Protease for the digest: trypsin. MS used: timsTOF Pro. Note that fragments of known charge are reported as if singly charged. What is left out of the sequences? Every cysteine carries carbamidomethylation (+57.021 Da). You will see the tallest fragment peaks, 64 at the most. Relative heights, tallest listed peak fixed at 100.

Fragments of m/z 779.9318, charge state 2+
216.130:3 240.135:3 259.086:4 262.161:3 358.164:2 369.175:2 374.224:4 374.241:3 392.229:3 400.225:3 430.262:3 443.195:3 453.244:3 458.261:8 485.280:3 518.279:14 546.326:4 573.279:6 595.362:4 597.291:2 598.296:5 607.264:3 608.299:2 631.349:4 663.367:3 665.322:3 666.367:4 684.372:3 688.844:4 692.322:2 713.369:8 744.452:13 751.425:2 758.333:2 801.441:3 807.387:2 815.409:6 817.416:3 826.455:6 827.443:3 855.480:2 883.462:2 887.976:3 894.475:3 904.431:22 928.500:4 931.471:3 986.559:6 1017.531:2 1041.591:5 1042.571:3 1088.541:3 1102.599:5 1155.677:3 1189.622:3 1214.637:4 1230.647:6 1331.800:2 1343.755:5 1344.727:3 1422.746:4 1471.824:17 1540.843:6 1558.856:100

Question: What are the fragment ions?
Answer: y4 at 518.279, y6 at 744.452, y8 at 986.559, y10 at 1230.647, y11 at 1343.755, y12 at 1471.824, b4 at 458.261, b5 at 573.279, b7 at 815.409, b8 at 928.500, b9 at 1041.591, y8-NH3 2+ at 485.280, y11-H2O 2+ at 663.367, precursor at 1558.856, internal-LED at 358.164

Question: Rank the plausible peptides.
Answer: SKLEDEILLLEEK (prob. 0.99)

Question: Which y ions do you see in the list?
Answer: y4, y6, y8, y10, y11 and y12.